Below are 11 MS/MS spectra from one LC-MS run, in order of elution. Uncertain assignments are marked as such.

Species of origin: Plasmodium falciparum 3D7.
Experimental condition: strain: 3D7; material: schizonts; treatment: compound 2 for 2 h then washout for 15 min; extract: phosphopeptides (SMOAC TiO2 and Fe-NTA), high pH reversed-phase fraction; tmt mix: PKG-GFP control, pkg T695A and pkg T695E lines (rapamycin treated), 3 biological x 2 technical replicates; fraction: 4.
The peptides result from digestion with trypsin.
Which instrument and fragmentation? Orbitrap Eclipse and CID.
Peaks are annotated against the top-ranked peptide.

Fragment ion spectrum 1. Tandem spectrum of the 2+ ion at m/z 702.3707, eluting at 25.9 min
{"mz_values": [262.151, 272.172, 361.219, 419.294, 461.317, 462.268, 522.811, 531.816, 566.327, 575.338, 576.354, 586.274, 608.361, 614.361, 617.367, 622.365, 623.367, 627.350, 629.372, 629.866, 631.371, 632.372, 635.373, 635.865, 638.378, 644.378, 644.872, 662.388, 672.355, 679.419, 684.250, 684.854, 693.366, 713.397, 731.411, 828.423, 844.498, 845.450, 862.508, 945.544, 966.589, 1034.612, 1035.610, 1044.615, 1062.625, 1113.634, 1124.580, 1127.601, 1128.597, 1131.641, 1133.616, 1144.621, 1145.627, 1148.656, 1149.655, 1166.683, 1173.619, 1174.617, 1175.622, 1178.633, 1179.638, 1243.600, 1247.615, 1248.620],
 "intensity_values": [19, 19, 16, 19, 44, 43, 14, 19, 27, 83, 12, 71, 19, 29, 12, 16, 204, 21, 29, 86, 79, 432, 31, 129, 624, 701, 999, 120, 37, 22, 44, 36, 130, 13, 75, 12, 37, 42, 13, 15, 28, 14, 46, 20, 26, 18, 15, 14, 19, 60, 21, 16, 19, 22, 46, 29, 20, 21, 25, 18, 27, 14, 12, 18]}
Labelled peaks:
m/z 262.151: y2
m/z 361.219: y3
m/z 461.317: b1
m/z 462.268: y4
m/z 522.811: b7-98(2+)
m/z 566.327: b8-98(2+)
m/z 644.378: b3-98
m/z 662.388: y6
m/z 693.366: p-18(2+)
m/z 731.411: b4-98
m/z 844.498: b5-98
m/z 845.450: y8-98
m/z 945.544: b6-98
m/z 1044.615: b7-98
m/z 1124.580: b7-18
m/z 1131.641: b8-98
Best candidate: [TMTpro]-RNS[Phospho]SITVSR
Confidence: leaning, 80%
Lower-ranked matches: [TMTpro]-RNSS[Phospho]ITVSR - doubtful, 15%
Neutral mass: 1402.727 Da

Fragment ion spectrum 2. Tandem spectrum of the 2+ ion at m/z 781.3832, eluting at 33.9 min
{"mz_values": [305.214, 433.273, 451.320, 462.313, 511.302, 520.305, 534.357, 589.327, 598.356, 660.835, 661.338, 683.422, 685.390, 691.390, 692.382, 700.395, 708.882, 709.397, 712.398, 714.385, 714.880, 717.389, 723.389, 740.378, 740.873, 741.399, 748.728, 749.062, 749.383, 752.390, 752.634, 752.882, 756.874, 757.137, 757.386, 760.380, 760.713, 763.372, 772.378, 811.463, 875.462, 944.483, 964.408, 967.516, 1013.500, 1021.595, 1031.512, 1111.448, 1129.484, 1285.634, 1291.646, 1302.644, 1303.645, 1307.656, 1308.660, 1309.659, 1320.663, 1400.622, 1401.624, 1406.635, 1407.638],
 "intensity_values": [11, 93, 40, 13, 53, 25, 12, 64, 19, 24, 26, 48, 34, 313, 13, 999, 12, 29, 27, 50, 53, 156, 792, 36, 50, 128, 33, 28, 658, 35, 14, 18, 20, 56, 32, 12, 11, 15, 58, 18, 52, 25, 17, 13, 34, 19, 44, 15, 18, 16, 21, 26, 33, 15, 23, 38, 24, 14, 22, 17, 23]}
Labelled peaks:
m/z 305.214: cleaved tag
m/z 433.273: b1
m/z 451.320: y1
m/z 520.305: b2
m/z 534.357: y2-64
m/z 589.327: b3-98
m/z 598.356: y2
m/z 712.398: y3
m/z 749.383: p-64(2+)
m/z 752.390: b4-98
m/z 772.378: p-18(2+)
m/z 811.463: y4-64
m/z 875.462: y4
m/z 944.483: y5-98
m/z 964.408: b5
m/z 1031.512: y6-98
m/z 1111.448: b6
m/z 1129.484: y6
Best candidate: [TMTpro]-QSS[Phospho]YNM[Oxidation]K[TMTpro]
Confidence: fairly confident, 90%
Formula: C51[13C]14H107N12[15N]4O23PS
Bonds covered: 6 of 6
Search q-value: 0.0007
Neutral mass: 1560.752 Da

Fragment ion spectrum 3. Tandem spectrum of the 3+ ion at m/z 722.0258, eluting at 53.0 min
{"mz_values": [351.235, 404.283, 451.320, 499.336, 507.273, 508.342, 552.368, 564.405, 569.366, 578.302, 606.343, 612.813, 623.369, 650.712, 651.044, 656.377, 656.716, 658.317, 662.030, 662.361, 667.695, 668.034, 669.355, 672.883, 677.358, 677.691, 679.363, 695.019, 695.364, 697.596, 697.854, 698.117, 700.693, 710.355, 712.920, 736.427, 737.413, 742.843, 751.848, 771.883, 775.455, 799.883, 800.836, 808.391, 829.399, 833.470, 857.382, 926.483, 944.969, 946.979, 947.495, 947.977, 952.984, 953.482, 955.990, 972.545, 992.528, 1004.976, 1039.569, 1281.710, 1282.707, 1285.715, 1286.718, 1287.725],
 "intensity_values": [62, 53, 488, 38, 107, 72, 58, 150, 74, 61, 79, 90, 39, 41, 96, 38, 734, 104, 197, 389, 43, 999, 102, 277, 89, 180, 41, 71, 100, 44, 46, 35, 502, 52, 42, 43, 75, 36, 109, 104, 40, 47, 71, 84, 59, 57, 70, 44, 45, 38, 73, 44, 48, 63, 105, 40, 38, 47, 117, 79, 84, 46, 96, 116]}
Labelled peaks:
m/z 351.235: y3(2+)
m/z 451.320: y1
m/z 507.273: b2
m/z 564.405: y2
m/z 606.343: b3
m/z 700.693: p-64(3+)
m/z 751.848: b11-98(2+)
m/z 800.836: b11(2+)
m/z 808.391: b12-98(2+)
m/z 829.399: y11(2+)
m/z 833.470: b5
m/z 857.382: b12(2+)
m/z 972.545: y6-98
Best candidate: [TMTpro]-SDVINNM[Oxidation]SS[Phospho]DHIK[TMTpro]
Confidence: leaning, 70%
Lower-ranked matches: [TMTpro]-SDVINNM[Oxidation]S[Phospho]SDHIK[TMTpro] - doubtful, 30%
Neutral mass: 2163.056 Da

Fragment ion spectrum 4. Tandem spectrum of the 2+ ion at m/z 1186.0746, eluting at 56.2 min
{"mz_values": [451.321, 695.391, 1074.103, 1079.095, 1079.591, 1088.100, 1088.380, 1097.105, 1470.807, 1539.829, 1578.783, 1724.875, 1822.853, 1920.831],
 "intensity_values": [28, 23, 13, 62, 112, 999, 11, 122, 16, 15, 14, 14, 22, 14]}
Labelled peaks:
m/z 451.321: y1
m/z 695.391: y3
m/z 1470.807: y7
m/z 1539.829: y8-98
m/z 1578.783: b8-98
m/z 1822.853: b10-98
m/z 1920.831: b10
Best candidate: [TMTpro]-S[Phospho]YVS[Phospho]NK[TMTpro]NDEDK[TMTpro]
Confidence: tentative, 60%
Lower-ranked matches: [TMTpro]-SY[Phospho]VS[Phospho]NK[TMTpro]NDEDK[TMTpro] - doubtful, 25%; [TMTpro]-S[Phospho]Y[Phospho]VSNK[TMTpro]NDEDK[TMTpro] - doubtful, 5%
Neutral mass: 2370.135 Da

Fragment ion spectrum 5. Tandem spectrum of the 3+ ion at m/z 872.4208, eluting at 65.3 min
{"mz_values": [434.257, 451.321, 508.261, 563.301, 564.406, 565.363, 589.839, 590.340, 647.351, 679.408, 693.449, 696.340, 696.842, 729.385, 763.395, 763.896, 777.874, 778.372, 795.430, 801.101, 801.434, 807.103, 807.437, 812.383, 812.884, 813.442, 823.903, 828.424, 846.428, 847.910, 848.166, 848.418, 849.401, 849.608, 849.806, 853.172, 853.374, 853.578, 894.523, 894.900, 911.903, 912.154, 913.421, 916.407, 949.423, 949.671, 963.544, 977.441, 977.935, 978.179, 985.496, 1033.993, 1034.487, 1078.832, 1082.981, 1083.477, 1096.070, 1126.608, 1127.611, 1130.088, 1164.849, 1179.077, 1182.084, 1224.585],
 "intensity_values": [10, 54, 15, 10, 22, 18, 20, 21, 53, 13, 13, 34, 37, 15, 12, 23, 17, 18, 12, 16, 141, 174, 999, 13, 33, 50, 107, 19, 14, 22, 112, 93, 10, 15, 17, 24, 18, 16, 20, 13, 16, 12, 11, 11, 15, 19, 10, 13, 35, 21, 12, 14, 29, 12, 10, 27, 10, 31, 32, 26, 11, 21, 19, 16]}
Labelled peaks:
m/z 434.257: b1
m/z 451.321: y1
m/z 563.301: b2
m/z 564.406: y2
m/z 589.839: b5-98(2+)
m/z 590.340: b5-98(2+) isotope
m/z 647.351: b6-98(2+)
m/z 693.449: y3
m/z 696.340: b6(2+)
m/z 696.842: b6(2+) isotope
m/z 777.874: b7(2+)
m/z 778.372: b7(2+) isotope
m/z 812.383: b8-98(2+)
m/z 894.523: y5
m/z 963.544: y6-98
m/z 977.441: b11-98(2+)
m/z 1033.993: b12-98(2+)
m/z 1034.487: b12-98(2+) isotope
m/z 1082.981: b12(2+)
m/z 1126.608: y7-98
m/z 1127.611: y7-98 isotope
m/z 1224.585: y7
Best candidate: [TMTpro]-EENK[TMTpro]S[Phospho]DYS[Phospho]SNEIK[TMTpro]
Confidence: fairly confident, 85%
Formula: C87[13C]21H176N20[15N]6O43P2
Bonds covered: 8 of 12
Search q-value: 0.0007
Neutral mass: 2614.241 Da

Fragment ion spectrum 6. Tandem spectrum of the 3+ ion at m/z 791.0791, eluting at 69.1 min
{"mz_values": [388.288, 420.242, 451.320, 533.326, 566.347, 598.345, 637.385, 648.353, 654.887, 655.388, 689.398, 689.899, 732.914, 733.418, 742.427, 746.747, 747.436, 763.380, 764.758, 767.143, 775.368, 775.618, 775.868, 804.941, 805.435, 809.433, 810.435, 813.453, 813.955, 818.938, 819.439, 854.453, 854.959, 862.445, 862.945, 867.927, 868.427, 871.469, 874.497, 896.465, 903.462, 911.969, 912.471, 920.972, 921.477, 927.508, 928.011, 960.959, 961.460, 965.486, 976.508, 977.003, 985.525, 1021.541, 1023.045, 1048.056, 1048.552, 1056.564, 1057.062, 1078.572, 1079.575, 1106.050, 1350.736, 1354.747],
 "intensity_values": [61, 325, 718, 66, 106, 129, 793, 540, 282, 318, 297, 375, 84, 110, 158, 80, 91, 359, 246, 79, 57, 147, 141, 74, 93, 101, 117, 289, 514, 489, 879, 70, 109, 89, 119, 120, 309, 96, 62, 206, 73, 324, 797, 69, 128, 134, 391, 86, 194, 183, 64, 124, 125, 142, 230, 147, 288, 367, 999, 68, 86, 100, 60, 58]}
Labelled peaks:
m/z 420.242: b1
m/z 451.320: y1
m/z 533.326: b2
m/z 566.347: y2
m/z 598.345: b5(2+)
m/z 637.385: y3
m/z 648.353: b3
m/z 654.887: b6(2+)
m/z 655.388: b6(2+) isotope
m/z 689.398: b7-98(2+)
m/z 689.899: b7-98(2+) isotope
m/z 732.914: b8-98(2+)
m/z 733.418: b8-98(2+) isotope
m/z 763.380: b4
m/z 809.433: y5
m/z 813.453: y10-98(2+)
m/z 813.955: y10-98(2+) isotope
m/z 818.938: b10-98(2+)
m/z 819.439: b10-98(2+) isotope
m/z 854.453: b11-98(2+)
m/z 854.959: b11-98(2+) isotope
m/z 862.445: y10(2+)
m/z 862.945: y10(2+) isotope
m/z 867.927: b10(2+)
m/z 896.465: y6
m/z 911.969: b12-98(2+)
m/z 927.508: y12-98(2+)
m/z 960.959: b12(2+)
m/z 961.460: b12(2+) isotope
m/z 965.486: y7-98
m/z 1078.572: y8-98
m/z 1079.575: y8-98 isotope
Best candidate: [TMTpro]-DIDDK[TMTpro]IS[Phospho]SGDADK[TMTpro]
Confidence: confident, 98%
Formula: C79[13C]21H167N18[15N]6O38P
Bonds covered: 11 of 12
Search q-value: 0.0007
Neutral mass: 2370.215 Da

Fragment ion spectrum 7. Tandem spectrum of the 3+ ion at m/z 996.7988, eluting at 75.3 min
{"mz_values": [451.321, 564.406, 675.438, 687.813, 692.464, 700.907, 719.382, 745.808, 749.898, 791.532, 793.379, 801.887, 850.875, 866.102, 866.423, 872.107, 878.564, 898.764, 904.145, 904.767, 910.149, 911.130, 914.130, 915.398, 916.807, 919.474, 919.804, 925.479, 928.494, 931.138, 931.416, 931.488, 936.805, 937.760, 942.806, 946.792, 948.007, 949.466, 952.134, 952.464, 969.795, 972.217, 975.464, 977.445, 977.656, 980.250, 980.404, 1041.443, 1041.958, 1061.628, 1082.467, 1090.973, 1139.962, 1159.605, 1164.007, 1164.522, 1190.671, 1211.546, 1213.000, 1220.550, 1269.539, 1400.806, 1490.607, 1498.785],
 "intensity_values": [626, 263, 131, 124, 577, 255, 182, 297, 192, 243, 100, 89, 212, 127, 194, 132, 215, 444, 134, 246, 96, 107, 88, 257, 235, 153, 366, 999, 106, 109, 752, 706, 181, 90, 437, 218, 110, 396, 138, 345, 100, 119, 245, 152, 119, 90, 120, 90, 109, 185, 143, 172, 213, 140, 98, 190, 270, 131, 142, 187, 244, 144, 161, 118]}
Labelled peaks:
m/z 451.321: y1
m/z 564.406: y2
m/z 675.438: y3-17
m/z 692.464: y3
m/z 700.907: y10-98(2+)
m/z 719.382: b3
m/z 745.808: b9(2+)
m/z 749.898: y10(2+)
m/z 791.532: y4
m/z 801.887: b11-98(2+)
m/z 850.875: b11(2+)
m/z 866.423: b4
m/z 878.564: y5
m/z 915.398: b12(2+)
m/z 975.464: p-64(3+)
m/z 977.445: b5-17
m/z 1061.628: y7-98
m/z 1139.962: b16-18(2+)
m/z 1159.605: y7
m/z 1164.007: b17-98(2+)
m/z 1190.671: y8-98
m/z 1213.000: b17(2+)
m/z 1220.550: b18-98(2+)
m/z 1269.539: b18(2+)
m/z 1400.806: y10-98
m/z 1490.607: b9
m/z 1498.785: y10
Best candidate: [TMTpro]-YNHM[Oxidation]QTS[Phospho]NNPIES[Phospho]NSVQIK[TMTpro]
Confidence: tentative, 60%
Lower-ranked matches: [TMTpro]-YNHM[Oxidation]QT[Phospho]SNNPIES[Phospho]NSVQIK[TMTpro] - doubtful, 25%; [TMTpro]-YNHM[Oxidation]QTS[Phospho]NNPIESNS[Phospho]VQIK[TMTpro] - doubtful, 5%
Neutral mass: 2987.375 Da

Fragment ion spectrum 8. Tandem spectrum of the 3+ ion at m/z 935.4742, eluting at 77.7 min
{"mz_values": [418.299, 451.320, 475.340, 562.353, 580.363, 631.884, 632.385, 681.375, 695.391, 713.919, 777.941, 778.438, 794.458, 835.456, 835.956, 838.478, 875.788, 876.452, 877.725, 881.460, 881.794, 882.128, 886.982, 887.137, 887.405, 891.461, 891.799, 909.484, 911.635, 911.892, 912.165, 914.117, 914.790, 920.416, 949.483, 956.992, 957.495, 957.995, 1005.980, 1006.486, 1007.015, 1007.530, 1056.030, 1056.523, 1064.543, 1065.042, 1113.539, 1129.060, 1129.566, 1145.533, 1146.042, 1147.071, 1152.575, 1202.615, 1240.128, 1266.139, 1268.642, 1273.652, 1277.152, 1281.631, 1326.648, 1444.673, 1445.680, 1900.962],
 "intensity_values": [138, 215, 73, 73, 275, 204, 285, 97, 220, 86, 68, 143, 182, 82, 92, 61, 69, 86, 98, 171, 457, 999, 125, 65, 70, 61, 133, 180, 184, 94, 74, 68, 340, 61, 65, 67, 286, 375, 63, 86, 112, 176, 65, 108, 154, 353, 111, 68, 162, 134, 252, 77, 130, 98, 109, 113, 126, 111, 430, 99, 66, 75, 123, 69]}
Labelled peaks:
m/z 451.320: y1
m/z 475.340: b3(2+)
m/z 562.353: y2-18
m/z 580.363: y2
m/z 631.884: b6-98(2+)
m/z 632.385: b6-98(2+) isotope
m/z 695.391: y3
m/z 777.941: b8-98(2+)
m/z 794.458: y4
m/z 909.484: y5
m/z 956.992: b11-98(2+)
m/z 1005.980: b11(2+)
m/z 1006.486: b11(2+) isotope
m/z 1152.575: y7
m/z 1444.673: y9
m/z 1445.680: y9 isotope
Best candidate: [TMTpro]-K[TMTpro]VIS[Phospho]EDYENEDVDEK[TMTpro]
Confidence: confident, 99%
Formula: C100[13C]21H194N21[15N]6O45P
Bonds covered: 8 of 14
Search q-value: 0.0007
Neutral mass: 2803.401 Da

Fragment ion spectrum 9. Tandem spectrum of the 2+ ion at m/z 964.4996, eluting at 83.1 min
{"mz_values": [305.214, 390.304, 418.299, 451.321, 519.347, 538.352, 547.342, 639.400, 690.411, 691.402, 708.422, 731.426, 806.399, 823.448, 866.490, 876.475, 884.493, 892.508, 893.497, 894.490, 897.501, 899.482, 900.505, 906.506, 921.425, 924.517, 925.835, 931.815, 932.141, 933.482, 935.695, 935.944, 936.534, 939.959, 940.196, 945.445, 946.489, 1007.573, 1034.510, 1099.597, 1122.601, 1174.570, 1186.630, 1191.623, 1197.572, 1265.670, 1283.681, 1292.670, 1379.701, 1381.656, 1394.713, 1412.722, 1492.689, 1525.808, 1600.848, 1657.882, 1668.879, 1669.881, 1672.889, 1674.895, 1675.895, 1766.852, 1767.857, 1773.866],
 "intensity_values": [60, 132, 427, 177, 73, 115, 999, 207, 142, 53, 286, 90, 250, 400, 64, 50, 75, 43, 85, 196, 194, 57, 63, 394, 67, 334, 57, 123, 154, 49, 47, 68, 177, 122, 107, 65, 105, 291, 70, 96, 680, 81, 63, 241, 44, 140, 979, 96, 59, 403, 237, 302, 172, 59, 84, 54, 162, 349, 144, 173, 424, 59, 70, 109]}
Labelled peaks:
m/z 305.214: cleaved tag
m/z 390.304: a1
m/z 418.299: b1
m/z 451.321: y1
m/z 519.347: a2
m/z 538.352: y2
m/z 547.342: b2
m/z 639.400: y3
m/z 708.422: y4-98
m/z 731.426: b4
m/z 806.399: y4
m/z 823.448: y5-98
m/z 866.490: a5
m/z 876.475: b5-18
m/z 894.490: b5
m/z 921.425: y5
m/z 936.534: y6-98
m/z 1007.573: b6
m/z 1034.510: y6
m/z 1099.597: y7-98
m/z 1122.601: b7
m/z 1186.630: y8-98
m/z 1191.623: b8-98
m/z 1197.572: y7
m/z 1283.681: y9-98
m/z 1292.670: b9-98
m/z 1379.701: b10-98
m/z 1381.656: y9
m/z 1412.722: y10-98
m/z 1492.689: y10-18
Best candidate: [TMTpro]-IEPSYIDS[Phospho]TSK[TMTpro]
Confidence: fairly confident, 95%
Formula: C70[13C]14H137N14[15N]4O30P
Bonds covered: 9 of 10
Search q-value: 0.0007
Neutral mass: 1926.985 Da

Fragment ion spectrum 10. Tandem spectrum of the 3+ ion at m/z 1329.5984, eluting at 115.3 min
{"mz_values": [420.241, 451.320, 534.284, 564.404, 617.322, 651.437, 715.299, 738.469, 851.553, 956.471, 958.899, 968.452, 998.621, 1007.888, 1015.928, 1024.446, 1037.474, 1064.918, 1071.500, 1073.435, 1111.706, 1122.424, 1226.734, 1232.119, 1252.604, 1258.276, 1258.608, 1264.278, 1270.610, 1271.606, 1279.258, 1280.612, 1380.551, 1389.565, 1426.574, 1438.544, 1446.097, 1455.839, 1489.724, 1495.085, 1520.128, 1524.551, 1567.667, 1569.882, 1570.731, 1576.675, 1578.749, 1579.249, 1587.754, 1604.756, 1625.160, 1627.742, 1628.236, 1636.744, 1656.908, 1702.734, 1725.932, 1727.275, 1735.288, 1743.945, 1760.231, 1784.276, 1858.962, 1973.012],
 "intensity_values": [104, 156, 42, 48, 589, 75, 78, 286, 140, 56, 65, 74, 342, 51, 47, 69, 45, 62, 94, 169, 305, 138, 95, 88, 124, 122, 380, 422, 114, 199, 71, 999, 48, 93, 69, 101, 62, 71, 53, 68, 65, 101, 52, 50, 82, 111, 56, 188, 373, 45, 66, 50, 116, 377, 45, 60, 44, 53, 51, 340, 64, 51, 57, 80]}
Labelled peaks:
m/z 420.241: b1
m/z 451.320: y1
m/z 534.284: b2
m/z 564.404: y2
m/z 617.322: b3-98
m/z 651.437: y3
m/z 715.299: b3
m/z 738.469: y4
m/z 851.553: y5
m/z 958.899: b13-98(2+)
m/z 968.452: b5
m/z 998.621: y6
m/z 1007.888: b13(2+)
m/z 1015.928: b14-98(2+)
m/z 1037.474: b6-98
m/z 1064.918: b14(2+)
m/z 1073.435: b15-98(2+)
m/z 1111.706: y7
m/z 1122.424: b15(2+)
m/z 1226.734: y8
m/z 1232.119: y19(2+)
m/z 1389.565: b21-98(2+)
m/z 1426.574: b9-98
m/z 1438.544: b21(2+)
m/z 1446.097: b22-98(2+)
m/z 1455.839: y10
m/z 1495.085: b22(2+)
m/z 1524.551: b9
m/z 1569.882: y11
m/z 1587.754: y25-98(2+)
m/z 1625.160: b24(2+)
m/z 1627.742: y25-18(2+)
m/z 1628.236: y25-17(2+)
m/z 1636.744: y25(2+)
m/z 1656.908: y12
m/z 1725.932: y13-18
m/z 1735.288: y27-98(2+)
m/z 1743.945: y13
m/z 1760.231: b27-17(2+)
m/z 1784.276: y27(2+)
m/z 1858.962: y14
m/z 1973.012: y15
Best candidate: [TMTpro]-DNT[Phospho]PRS[Phospho]C[Carbamidomethyl]NDYNNVNDSSNTQDIFISSLK[TMTpro]
Confidence: confident, 98%
Formula: C147[13C]14H256N42[15N]4O65P2S
Bonds covered: 19 of 27
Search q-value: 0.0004
Neutral mass: 3985.773 Da

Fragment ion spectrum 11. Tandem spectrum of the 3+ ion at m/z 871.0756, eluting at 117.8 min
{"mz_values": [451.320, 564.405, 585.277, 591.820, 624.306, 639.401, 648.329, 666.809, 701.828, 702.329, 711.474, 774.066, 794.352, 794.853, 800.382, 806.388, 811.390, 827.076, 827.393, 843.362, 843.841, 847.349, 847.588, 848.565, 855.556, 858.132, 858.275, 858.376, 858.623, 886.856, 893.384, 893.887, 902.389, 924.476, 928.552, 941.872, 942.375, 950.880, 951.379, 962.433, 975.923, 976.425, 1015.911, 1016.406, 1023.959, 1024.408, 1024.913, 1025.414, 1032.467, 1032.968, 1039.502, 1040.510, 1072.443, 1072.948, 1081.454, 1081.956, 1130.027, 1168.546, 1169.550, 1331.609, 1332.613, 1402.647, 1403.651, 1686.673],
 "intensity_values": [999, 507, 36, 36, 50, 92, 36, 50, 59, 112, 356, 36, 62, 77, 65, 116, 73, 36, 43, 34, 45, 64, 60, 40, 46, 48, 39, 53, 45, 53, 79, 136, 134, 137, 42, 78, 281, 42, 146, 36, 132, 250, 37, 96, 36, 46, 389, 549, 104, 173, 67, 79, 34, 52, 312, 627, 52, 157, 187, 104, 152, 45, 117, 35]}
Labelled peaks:
m/z 451.320: y1
m/z 564.405: y2
m/z 591.820: y8-98(2+)
m/z 648.329: b3
m/z 711.474: y3
m/z 811.390: b4
m/z 924.476: b5
m/z 1039.502: b6
m/z 1040.510: b6 isotope
m/z 1168.546: b7
m/z 1169.550: b7 isotope
m/z 1331.609: b8
m/z 1332.613: b8 isotope
m/z 1402.647: b9
Best candidate: [TMTpro]-NNDYLDEYASDS[Phospho]EFLK[TMTpro]
Confidence: tentative, 55%
Lower-ranked matches: [TMTpro]-NNDYLDEYAS[Phospho]DSEFLK[TMTpro] - tentative, 40%
Neutral mass: 2610.205 Da